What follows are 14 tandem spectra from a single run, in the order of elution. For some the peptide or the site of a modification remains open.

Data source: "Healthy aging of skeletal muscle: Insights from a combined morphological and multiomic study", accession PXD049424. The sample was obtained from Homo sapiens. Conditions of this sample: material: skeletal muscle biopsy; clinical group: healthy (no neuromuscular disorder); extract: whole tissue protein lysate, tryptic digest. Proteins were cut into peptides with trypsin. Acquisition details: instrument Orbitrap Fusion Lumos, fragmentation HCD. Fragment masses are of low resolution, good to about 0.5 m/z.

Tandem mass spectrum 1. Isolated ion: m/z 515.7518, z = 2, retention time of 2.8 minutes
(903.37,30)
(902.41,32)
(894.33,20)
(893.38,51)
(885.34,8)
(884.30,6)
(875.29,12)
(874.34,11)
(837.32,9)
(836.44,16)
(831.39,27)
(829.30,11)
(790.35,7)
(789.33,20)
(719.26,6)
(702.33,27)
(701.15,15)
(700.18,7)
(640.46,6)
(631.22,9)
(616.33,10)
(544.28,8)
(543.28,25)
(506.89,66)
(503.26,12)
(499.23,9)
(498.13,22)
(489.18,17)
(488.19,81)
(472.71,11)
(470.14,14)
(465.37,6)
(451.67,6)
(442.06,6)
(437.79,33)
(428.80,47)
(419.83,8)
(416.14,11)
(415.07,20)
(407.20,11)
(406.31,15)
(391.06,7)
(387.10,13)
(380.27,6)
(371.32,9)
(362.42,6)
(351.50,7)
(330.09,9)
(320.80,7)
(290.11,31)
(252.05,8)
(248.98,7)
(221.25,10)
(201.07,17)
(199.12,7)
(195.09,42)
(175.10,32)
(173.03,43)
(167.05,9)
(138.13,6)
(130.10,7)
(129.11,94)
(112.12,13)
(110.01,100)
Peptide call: unknown

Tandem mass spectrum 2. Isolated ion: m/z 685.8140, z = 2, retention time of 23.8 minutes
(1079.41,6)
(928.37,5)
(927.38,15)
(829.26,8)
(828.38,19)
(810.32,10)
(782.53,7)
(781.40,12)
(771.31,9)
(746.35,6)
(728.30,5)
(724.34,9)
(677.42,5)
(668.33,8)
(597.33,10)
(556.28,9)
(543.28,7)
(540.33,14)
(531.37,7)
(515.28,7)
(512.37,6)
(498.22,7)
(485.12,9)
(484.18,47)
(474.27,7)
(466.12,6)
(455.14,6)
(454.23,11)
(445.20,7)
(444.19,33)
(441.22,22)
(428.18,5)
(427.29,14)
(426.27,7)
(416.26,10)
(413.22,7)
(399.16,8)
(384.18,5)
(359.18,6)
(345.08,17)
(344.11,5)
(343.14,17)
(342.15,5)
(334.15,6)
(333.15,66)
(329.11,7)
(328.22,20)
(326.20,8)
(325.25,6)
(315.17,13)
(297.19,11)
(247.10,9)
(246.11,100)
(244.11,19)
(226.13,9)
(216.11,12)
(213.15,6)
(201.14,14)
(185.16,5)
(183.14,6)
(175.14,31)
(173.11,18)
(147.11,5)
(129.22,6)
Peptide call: VTNEVGSSIC[Trioxidation]SAR (0.90)
Assignments:
m/z 175.14: y1 +R
m/z 246.11: y2 +A
m/z 333.15: y3 +S
m/z 484.18: y4 +C[Trioxidation]
m/z 597.33: y5 +I
m/z 343.14: y6^2 +S
m/z 771.31: y7 +S
m/z 828.38: y8 +G
m/z 927.38: y9 +V
m/z 201.14: b2 +VT
m/z 315.17: b3 +N
m/z 444.19: b4 +E
m/z 543.28: b5 +V
m/z 466.12: y4-H2O
m/z 810.32: y8-H2O
m/z 183.14: b2-H2O
m/z 297.19: b3-H2O
m/z 426.27: b4-H2O
m/z 427.29: b4-NH3
m/z 173.11: a2
m/z 416.26: a4
m/z 515.28: a5
m/z 746.35: a8
m/z 428.18: b4-NH3 13C
m/z 445.20: b4 13C
m/z 485.12: y4 13C
m/z 829.26: y8 13C
m/z 928.37: y9 13C

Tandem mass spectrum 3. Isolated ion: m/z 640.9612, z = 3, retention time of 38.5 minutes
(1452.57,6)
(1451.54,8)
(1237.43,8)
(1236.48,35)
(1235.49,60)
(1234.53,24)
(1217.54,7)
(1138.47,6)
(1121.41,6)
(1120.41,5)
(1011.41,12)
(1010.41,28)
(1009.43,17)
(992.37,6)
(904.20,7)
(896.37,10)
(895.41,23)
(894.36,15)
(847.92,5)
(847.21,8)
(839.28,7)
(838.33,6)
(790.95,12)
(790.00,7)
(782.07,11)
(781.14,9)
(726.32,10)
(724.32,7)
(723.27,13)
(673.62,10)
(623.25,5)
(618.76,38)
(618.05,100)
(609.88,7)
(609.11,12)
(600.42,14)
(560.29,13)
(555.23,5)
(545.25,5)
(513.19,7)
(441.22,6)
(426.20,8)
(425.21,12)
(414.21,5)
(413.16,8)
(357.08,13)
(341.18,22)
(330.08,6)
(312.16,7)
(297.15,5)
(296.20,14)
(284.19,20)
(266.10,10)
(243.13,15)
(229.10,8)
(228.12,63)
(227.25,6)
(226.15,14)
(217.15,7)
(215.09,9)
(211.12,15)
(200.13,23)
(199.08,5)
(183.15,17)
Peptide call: INLESEPQDGN[Deamidated]YFEHK (0.85); else INLESEPQ[Deamidated]DGNYFEHK (0.10)
Localization is not certain.
Assignments, assuming the first:
m/z 284.19: y2 +HK
m/z 413.16: y3 +E
m/z 560.29: y4 +F
m/z 723.27: y5 +Y
m/z 838.33: y6 +N[Deamidated]
m/z 895.41: y7 +G
m/z 1010.41: y8 +D
m/z 1138.47: y9 +Q
m/z 1235.49: y10 +P
m/z 618.05: y10^2
m/z 1451.54: y12 +SE
m/z 726.32: y12^2
m/z 790.95: y13^2 +E
m/z 847.21: y14^2 +L
m/z 228.12: b2 +IN
m/z 341.18: b3 +L
m/z 266.10: y2-H2O
m/z 992.37: y8-H2O
m/z 1120.41: y9-H2O
m/z 1121.41: y9-NH3
m/z 1217.54: y10-H2O
m/z 211.12: b2-NH3
m/z 1009.43: b9-NH3
m/z 200.13: a2
m/z 724.32: y5 13C
m/z 896.37: y7 13C
m/z 1011.41: y8 13C
m/z 1236.48: y10 13C
m/z 1452.57: y12 13C

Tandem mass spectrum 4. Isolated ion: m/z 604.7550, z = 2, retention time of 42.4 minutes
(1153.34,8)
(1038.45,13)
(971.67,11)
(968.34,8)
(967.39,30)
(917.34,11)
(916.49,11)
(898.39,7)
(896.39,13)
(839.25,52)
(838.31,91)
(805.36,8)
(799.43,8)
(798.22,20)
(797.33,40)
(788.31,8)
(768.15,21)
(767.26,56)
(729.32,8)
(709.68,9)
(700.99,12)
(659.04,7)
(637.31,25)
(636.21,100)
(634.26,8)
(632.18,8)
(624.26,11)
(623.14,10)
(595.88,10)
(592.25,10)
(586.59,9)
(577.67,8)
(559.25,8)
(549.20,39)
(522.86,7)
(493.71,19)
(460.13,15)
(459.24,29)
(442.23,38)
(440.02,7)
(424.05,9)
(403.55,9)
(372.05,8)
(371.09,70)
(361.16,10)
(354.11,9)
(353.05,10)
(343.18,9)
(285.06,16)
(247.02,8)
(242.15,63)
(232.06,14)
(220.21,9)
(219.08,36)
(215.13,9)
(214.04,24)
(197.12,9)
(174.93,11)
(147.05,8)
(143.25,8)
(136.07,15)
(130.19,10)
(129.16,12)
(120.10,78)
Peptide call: [Formyl]-NVEAMSGMEGR (0.85)
Assignments:
m/z 174.93: y1 +R
m/z 232.06: y2 +G
m/z 361.16: y3 +E
m/z 549.20: y5 +GM
m/z 636.21: y6 +S
m/z 767.26: y7 +M
m/z 838.31: y8 +A
m/z 967.39: y9 +E
m/z 242.15: b2 +[Formyl]-NV
m/z 371.09: b3 +E
m/z 442.23: b4 +A
m/z 353.05: b3-H2O
m/z 424.05: b4-H2O
m/z 632.18: a6
m/z 214.04: a2 or y2-H2O
m/z 343.18: a3 or y3-H2O
m/z 595.88: p-H2O^2
m/z 372.05: b3 13C
m/z 637.31: y6 13C
m/z 768.15: y7 13C
m/z 839.25: y8 13C
m/z 968.34: y9 13C

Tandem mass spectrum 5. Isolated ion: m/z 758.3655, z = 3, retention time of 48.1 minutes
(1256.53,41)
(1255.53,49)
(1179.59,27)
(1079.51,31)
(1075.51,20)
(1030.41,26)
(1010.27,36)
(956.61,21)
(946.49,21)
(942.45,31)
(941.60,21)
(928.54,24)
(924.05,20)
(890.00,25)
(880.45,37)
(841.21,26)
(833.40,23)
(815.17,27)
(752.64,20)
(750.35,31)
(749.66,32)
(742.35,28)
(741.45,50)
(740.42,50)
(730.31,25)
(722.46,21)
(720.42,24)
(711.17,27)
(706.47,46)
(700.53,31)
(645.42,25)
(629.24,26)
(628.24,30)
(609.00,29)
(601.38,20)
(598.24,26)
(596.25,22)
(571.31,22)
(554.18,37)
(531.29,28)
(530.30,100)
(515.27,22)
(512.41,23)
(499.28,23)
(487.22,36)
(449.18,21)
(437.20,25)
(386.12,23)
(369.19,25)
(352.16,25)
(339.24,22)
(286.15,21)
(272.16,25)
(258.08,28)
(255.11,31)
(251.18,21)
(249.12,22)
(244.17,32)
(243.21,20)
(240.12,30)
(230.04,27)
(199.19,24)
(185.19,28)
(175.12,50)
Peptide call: [Formyl]-EPPYFVEKPQSQDVNPNTR (0.90)
Assignments:
m/z 175.12: y1 +R
m/z 487.22: y4 +PNT
m/z 244.17: y4^2
m/z 601.38: y5 +N
m/z 700.53: y6 +V
m/z 1030.41: y9 +SQD
m/z 1255.53: y11 +PQ
m/z 628.24: y11^2
m/z 1010.27: y17^2
m/z 706.47: y18^3 +P
m/z 255.11: b2 +[Formyl]-EP
m/z 352.16: b3 +P
m/z 515.27: b4 +Y
m/z 730.31: b12^2
m/z 942.45: b16^2
m/z 258.08: y2-H2O or b4^2
m/z 752.64: p-H2O^3
m/z 1256.53: y11 13C

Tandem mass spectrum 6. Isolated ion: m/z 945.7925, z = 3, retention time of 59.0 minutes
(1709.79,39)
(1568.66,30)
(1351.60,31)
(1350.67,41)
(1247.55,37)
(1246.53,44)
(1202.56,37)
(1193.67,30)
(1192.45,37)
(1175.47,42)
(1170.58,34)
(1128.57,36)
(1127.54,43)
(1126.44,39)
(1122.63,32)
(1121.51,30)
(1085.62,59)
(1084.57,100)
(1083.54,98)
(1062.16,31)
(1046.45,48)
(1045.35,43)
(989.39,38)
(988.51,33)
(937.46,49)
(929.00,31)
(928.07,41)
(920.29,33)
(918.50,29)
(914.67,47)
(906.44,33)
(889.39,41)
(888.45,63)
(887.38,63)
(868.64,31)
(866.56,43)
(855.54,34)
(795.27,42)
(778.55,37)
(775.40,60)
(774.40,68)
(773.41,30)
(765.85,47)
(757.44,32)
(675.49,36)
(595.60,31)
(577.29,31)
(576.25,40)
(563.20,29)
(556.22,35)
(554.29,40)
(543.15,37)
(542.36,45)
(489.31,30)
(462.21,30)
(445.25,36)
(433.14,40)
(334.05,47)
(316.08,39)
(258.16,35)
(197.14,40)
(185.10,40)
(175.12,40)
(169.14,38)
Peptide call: DSMVIQWHEPVNN[Deamidated]GGSPVIGYHLER (0.75); else DSMVIQWHEPVN[Deamidated]NGGSPVIGYHLER (0.25)
Localization is not certain.
Assignments, assuming the first:
m/z 175.12: y1 +R
m/z 554.29: y4 +HLE
m/z 774.40: y6 +GY
m/z 887.38: y7 +I
m/z 1083.54: y9 +PV
m/z 1170.58: y10 +S
m/z 757.44: y14^2
m/z 1709.79: y16 +PV
m/z 855.54: y16^2
m/z 920.29: y17^2 +E
m/z 988.51: y18^2 +H
m/z 1202.56: y21^2 +IQW
m/z 334.05: b3 +DSM
m/z 433.14: b4 +V
m/z 1126.44: b9
m/z 316.08: b3-H2O

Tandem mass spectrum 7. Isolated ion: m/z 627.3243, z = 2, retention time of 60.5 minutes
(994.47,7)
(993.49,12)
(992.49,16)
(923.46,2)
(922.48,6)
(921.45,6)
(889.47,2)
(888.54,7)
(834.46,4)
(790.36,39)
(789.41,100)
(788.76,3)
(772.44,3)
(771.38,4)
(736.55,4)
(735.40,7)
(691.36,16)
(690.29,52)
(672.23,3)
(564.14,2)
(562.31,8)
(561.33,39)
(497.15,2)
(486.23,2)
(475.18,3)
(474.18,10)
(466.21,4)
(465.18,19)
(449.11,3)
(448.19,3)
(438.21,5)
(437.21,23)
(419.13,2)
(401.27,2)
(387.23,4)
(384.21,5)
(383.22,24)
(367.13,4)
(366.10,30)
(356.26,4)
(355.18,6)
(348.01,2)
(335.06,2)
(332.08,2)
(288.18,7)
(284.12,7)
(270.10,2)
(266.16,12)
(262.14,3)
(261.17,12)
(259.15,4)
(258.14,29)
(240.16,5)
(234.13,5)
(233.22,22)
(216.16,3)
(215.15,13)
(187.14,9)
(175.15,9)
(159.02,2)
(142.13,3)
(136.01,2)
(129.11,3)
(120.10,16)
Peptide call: LTC[Trioxidation]VVESSVLR (0.90)
Assignments:
m/z 175.15: y1 +R
m/z 288.18: y2 +L
m/z 387.23: y3 +V
m/z 474.18: y4 +S
m/z 561.33: y5 +S
m/z 690.29: y6 +E
m/z 789.41: y7 +V
m/z 888.54: y8 +V
m/z 215.15: b2 +LT
m/z 366.10: b3 +C[Trioxidation]
m/z 465.18: b4 +V
m/z 270.10: y2-H2O
m/z 771.38: y7-H2O
m/z 348.01: b3-H2O
m/z 187.14: a2
m/z 437.21: a4
m/z 367.13: b3 13C
m/z 466.21: b4 13C
m/z 475.18: y4 13C
m/z 562.31: y5 13C
m/z 691.36: y6 13C
m/z 790.36: y7 13C
m/z 889.47: y8 13C

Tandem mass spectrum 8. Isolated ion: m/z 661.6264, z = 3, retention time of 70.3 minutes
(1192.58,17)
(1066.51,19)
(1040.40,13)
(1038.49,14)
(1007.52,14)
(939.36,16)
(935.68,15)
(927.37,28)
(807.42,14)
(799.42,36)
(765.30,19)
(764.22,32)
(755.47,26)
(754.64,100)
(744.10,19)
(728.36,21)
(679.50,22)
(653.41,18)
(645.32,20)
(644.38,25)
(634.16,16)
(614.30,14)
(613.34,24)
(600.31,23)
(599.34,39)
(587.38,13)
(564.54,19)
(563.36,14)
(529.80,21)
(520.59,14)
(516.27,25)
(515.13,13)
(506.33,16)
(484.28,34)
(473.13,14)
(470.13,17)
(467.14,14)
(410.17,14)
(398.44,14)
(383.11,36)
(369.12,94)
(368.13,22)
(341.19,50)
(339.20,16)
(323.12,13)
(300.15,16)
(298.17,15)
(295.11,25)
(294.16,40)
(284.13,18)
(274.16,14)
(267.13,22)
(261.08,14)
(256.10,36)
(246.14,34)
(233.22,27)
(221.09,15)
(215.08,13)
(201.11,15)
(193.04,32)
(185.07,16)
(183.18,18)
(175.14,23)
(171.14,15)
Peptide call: GYFFIEGELYC[Trioxidation]ETHAR (0.90)
Assignments:
m/z 175.14: y1 +R
m/z 246.14: y2 +A
m/z 383.11: y3 +H
m/z 484.28: y4 +T
m/z 613.34: y5 +E
m/z 764.22: y6 +C[Trioxidation]
m/z 927.37: y7 +Y
m/z 1040.40: y8 +L
m/z 221.09: b2 +GY
m/z 368.13: b3 +F
m/z 515.13: b4 +F
m/z 799.42: y13-H2O^2
m/z 1038.49: b9-H2O
m/z 193.04: a2
m/z 765.30: y6 13C

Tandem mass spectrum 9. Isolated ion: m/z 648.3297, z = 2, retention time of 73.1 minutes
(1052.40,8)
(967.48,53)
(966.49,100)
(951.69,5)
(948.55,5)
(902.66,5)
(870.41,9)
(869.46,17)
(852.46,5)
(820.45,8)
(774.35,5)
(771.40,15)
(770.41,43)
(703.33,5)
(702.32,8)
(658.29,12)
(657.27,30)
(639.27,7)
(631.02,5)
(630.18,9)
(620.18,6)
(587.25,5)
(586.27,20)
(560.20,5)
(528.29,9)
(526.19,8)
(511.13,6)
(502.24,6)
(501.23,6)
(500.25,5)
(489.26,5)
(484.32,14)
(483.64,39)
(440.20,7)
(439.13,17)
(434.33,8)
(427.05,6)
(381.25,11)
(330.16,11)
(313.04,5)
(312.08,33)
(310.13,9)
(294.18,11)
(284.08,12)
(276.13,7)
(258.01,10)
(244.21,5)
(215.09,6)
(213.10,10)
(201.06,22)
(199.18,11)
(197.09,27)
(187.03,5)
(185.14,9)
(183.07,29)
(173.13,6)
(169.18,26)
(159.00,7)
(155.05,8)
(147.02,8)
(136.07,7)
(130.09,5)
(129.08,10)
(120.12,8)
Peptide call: [Formyl]-ATEPVIAFYEK (0.80)
Assignments:
m/z 147.02: y1 +K
m/z 276.13: y2 +E
m/z 439.13: y3 +Y
m/z 586.27: y4 +F
m/z 657.27: y5 +A
m/z 770.41: y6 +I
m/z 869.46: y7 +V
m/z 966.49: y8 +P
m/z 483.64: y8^2
m/z 201.06: b2 +[Formyl]-AT
m/z 330.16: b3 +E
m/z 427.05: b4 +P
m/z 526.19: b5 +V
m/z 129.08: y1-H2O
m/z 852.46: y7-NH3
m/z 948.55: y8-H2O
m/z 183.07: b2-H2O
m/z 312.08: b3-H2O
m/z 173.13: a2
m/z 120.12: F immonium
m/z 136.07: Y immonium
m/z 440.20: y3 13C
m/z 587.25: y4 13C
m/z 658.29: y5 13C
m/z 771.40: y6 13C
m/z 870.41: y7 13C
m/z 967.48: y8 13C

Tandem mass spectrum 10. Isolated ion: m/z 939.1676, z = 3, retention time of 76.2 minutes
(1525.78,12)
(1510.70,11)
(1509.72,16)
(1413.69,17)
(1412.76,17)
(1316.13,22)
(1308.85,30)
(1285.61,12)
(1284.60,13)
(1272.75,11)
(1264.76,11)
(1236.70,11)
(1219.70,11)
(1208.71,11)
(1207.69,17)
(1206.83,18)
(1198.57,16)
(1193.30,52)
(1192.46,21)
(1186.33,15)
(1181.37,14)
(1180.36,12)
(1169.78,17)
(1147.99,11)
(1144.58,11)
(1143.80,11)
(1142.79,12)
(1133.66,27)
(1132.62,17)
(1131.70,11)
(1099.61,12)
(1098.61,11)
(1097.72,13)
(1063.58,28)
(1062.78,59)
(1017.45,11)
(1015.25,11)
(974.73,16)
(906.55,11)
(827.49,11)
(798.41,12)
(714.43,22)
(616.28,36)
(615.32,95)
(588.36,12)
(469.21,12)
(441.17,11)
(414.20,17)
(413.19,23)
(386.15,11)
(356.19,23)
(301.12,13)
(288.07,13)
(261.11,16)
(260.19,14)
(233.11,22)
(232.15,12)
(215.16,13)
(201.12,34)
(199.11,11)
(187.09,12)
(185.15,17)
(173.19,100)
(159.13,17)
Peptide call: SISGSPYPTITWIKDENVIVPEEIK (0.99)
Assignments:
m/z 615.32: y5
m/z 714.43: y6 +V
m/z 827.49: y7 +I
m/z 1169.78: y10 +ENV
m/z 1284.60: y11 +D
m/z 1412.76: y12 +K
m/z 1525.78: y13 +I
m/z 1062.78: y18^2
m/z 1264.76: y22^2
m/z 201.12: b2 +SI
m/z 288.07: b3 +S
m/z 173.19: a2
m/z 260.19: y2 or a3
m/z 159.13: W immonium
m/z 616.28: y5 13C
m/z 1285.61: y11 13C
m/z 1413.69: y12 13C

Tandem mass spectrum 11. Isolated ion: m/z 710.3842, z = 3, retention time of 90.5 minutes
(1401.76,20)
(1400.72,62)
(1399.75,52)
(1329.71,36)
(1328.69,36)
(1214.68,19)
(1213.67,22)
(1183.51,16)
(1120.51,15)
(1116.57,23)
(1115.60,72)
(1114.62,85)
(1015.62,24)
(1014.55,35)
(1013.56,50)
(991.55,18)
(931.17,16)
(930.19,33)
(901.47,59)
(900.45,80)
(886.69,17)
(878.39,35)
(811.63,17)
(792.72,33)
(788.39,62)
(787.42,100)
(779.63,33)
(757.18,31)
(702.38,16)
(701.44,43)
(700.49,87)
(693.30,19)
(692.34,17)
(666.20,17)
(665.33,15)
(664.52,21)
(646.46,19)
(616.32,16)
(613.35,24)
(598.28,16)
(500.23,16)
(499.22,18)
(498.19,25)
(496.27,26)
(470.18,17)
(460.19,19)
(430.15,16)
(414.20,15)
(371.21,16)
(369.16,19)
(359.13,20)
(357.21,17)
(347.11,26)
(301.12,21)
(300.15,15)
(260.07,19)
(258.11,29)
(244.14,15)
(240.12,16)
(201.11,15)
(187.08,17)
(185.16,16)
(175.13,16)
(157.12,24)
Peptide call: no peptide assigned

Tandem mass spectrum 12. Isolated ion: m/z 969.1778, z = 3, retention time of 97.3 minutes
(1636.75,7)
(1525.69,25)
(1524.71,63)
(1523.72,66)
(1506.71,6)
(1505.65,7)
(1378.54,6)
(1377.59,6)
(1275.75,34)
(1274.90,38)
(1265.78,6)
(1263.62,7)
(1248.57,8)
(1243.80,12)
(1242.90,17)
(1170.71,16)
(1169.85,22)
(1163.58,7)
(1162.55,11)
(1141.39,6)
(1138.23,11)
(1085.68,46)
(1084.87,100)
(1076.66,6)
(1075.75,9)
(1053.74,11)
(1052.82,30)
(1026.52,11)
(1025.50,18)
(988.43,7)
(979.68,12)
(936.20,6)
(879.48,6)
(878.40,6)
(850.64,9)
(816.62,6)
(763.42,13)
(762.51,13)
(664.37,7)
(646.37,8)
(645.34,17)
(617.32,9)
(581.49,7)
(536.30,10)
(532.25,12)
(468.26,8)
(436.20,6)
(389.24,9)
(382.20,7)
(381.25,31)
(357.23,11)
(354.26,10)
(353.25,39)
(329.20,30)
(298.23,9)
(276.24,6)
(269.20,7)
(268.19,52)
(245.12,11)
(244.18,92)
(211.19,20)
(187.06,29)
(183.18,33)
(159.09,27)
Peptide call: SVGLPIGLPLSSM[Oxidation]IPYTHFDVQFLEK isolated at M+1 (0.90)
Assignments:
m/z 276.24: y2 +EK
m/z 389.24: y3 +L
m/z 536.30: y4 +F
m/z 664.37: y5 +Q
m/z 763.42: y6 +V
m/z 878.40: y7 +D
m/z 1025.50: y8 +F
m/z 1162.55: y9 +H
m/z 1263.62: y10 +T
m/z 1523.72: y12 +PY
m/z 762.51: y12^2
m/z 1636.75: y13 +I
m/z 936.20: y15^2 +SM[Oxidation]
m/z 979.68: y16^2 +S
m/z 1084.87: y18^2 +PL
m/z 1141.39: y19^2 +L
m/z 1169.85: y20^2 +G
m/z 1274.90: y22^2 +PI
m/z 187.06: b2 +SV
m/z 244.18: b3 +G
m/z 357.23: b4 +L
m/z 1505.65: y12-H2O
m/z 1075.75: y18-H2O^2
m/z 1265.78: y22-H2O^2
m/z 436.20: b5-H2O
m/z 816.62: b9-H2O
m/z 159.09: a2
m/z 329.20: a4
m/z 1026.52: y8 13C
m/z 1163.58: y9 13C
m/z 1524.71: y12 13C

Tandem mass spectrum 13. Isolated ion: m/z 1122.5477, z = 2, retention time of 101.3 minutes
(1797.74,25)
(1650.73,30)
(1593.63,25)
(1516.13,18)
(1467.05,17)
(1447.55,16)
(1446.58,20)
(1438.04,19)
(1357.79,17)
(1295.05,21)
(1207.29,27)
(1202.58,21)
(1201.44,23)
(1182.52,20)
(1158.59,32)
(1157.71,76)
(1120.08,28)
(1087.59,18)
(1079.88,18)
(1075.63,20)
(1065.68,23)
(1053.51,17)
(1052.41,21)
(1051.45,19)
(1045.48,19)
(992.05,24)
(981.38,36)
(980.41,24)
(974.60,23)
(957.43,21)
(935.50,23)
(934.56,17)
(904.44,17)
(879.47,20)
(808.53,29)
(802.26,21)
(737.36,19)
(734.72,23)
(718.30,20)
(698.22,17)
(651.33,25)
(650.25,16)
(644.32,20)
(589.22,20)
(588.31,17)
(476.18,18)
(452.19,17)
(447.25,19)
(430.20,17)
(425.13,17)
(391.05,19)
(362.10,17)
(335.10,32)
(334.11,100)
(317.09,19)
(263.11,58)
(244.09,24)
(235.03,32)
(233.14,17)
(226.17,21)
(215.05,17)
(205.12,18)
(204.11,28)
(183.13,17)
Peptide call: DFAIFGFDEDLQQ[Deamidated]EGTLLGK (0.45); else DFAIFGFDEDLQ[Deamidated]QEGTLLGK (0.20)
Localization is not certain.
Assignments, assuming the first:
m/z 204.11: y2 +GK
m/z 317.09: y3 +L
m/z 430.20: y4 +L
m/z 588.31: y6 +GT
m/z 974.60: y9 +QQ[Deamidated]E
m/z 1087.59: y10 +L
m/z 1202.58: y11 +D
m/z 1446.58: y13 +DE
m/z 1593.63: y14 +F
m/z 1650.73: y15 +G
m/z 263.11: b2 +DF
m/z 334.11: b3 +A
m/z 447.25: b4 +I
m/z 651.33: b6 +FG
m/z 957.43: y9-NH3
m/z 235.03: a2
m/z 1797.74: y16 or b16-NH3
m/z 1447.55: y13 13C

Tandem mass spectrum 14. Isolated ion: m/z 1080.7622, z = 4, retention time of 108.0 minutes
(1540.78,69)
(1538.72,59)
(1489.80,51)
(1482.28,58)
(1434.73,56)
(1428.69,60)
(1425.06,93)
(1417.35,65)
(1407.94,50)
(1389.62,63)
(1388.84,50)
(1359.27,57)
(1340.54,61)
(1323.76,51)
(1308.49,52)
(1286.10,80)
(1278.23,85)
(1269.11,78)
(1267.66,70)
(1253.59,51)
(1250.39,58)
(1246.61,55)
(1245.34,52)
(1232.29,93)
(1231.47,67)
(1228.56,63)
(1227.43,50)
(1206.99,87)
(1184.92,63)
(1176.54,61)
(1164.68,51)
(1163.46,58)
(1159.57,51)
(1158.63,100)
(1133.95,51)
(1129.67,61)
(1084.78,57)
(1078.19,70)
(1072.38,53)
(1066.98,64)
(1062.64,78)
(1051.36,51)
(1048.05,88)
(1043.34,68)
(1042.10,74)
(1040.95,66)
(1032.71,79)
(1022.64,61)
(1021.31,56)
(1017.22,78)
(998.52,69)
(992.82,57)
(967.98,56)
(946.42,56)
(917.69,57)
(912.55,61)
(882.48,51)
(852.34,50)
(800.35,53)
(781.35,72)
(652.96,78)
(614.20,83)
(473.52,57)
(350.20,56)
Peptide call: HLLSSDQMMDSILADEAFFSVNSSSESLNHLLYDEFVK isolated at M+1 (0.75); else HLLSSDQMMDSILADEAFFSVNSSSESLN[Deamidated]HLLYDEFVK (0.05)
The 1 Da shift has two readings: isotope or deamidation.
Assignments, assuming the first:
m/z 800.35: y6
m/z 1163.46: y9 +HLL
m/z 1084.78: y19^2
m/z 1231.47: y21^2 +FF
m/z 1389.62: y24^2 +DEA
m/z 1425.06: y25^2 +A
m/z 781.35: b7
m/z 1245.34: b11